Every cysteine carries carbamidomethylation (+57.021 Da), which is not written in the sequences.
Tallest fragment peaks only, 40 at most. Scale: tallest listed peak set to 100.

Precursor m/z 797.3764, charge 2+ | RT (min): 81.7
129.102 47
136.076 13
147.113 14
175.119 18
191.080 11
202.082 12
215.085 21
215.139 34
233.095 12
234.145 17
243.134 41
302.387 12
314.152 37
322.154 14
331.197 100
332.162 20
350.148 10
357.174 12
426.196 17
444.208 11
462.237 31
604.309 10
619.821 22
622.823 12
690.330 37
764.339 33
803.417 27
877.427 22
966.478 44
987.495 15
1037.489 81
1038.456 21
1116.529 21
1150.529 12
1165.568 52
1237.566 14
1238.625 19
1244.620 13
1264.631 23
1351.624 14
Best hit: IENSLCICAAMPSK - 99%
Modifications: only the fixed ones; Elemental formula: C65H112N18O22S3; Mass error: +1.4 ppm; Cleavages seen: 10 of 13; Observed mass: 1592.738 Da
Ions assigned: 129.102 (y1-H2O+); 147.113 (y1+); 202.082 (int NS); 215.139 (a2+); 234.145 (y2+); 243.134 (b2+); 331.197 (y3+); 357.174 (b3+); 426.196 (b4-H2O+); 444.208 (b4+); 462.237 (y4+); 604.309 (y6+); 764.339 (y7+); 877.427 (y8+); 1150.529 (y10+); 1237.566 (y11+); 1351.624 (y12+)

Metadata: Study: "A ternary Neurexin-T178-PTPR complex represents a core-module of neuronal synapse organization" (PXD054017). Species in the dataset: Mus musculus and Rattus norvegicus. Brain or neuron membrane fractions solubilized in CL-91, affinity-purified, run briefly on SDS-PAGE, lanes cut in two sections, in-gel trypsin digest; nanoLC C18, acetic acid/acetonitrile gradient, Orbitrap Elite (CID top10) or Q Exactive HF-X (HCD top25), positive mode. Sample details: material: brain membrane fraction; treatment: none (input membranes); method: Q Exactive HF-X, HCD top25. The protease used was trypsin. The experiment used HCD for fragmentation.